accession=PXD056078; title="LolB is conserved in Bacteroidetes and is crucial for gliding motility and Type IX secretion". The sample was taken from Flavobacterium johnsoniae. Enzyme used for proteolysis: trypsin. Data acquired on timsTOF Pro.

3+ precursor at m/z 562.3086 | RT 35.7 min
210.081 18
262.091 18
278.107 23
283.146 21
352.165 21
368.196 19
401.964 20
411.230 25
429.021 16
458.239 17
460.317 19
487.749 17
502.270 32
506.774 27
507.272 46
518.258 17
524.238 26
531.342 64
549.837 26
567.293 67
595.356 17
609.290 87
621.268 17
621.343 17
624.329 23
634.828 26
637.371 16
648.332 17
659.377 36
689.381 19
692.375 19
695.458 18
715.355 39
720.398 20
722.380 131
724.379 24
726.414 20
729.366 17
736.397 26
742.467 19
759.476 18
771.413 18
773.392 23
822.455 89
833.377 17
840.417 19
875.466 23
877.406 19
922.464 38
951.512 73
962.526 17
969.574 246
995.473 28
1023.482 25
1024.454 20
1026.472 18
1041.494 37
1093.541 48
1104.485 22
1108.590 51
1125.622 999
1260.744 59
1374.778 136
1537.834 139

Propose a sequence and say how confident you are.
- FYNYKPNNIALSLK 99%

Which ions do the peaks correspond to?
a2 283.15; y4 460.32; y5 531.34; y9 969.57; b8-H2O 1023.48; b8-NH3 1024.45; b8 1041.49; y11 1260.74; y12 1374.78; y13 1537.83